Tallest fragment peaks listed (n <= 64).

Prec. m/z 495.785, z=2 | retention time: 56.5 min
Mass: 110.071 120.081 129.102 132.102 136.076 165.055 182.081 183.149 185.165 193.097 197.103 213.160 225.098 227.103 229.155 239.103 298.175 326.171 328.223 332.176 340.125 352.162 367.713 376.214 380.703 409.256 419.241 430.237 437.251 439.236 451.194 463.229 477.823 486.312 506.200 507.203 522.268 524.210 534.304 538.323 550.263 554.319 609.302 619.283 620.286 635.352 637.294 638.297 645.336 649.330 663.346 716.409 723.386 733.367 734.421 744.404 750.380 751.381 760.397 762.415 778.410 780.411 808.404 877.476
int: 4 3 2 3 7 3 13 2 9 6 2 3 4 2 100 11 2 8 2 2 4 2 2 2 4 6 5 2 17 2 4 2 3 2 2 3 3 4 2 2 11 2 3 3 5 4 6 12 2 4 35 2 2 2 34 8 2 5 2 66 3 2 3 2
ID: LVSHPEVPL [0.99]
Formula: C46H75N11O13
Calculated monoisotopic mass: 989.5546 Da
Protein: 2-aminomuconic semialdehyde dehydrogenase (ALDH8A1, Q9H2A2)
Location: 218-226
Order not shown by the fragments: S3-H4
Marked peaks: 229.155 (y2), 762.415 (b7), 663.346 (b6), 734.421 (a7), 437.251 (b4), 185.165 (a2), 744.404 (b7-H2O), 326.171 (int. PEV), 409.256 (a4), 419.241 (b4-H2O), 451.194 (int. SHPE), 110.071 (immonium H), 380.703 (y7-H2O^2), 635.352 (a6), 778.410 (y7), 213.160 (b2), 132.102 (y1), 645.336 (b6-H2O), 554.319 (y5), 227.103 (int. PE), 877.476 (y8), 332.176 (b6^2), 534.304 (b5), 463.229 (int. HPEV), 430.237 (b8^2), 760.397 (y7-H2O), 328.223 (y3)
Probable co-eluting peptide: HSDPSILGY [z=2] - 182.081 (y1), 225.098 (b2), 239.103 (y2), 340.125 (b3), 524.210 (b5), 637.294 (b6), 750.380 (b7)

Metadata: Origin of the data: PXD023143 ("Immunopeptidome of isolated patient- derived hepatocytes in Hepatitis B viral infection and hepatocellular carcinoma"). Sample source (organism): Homo sapiens. The sample: extract: HLA-I bound peptides (immunoprecipitation). No protease step here; the peptides were measured undigested. Instrument: Orbitrap Fusion Lumos, HCD.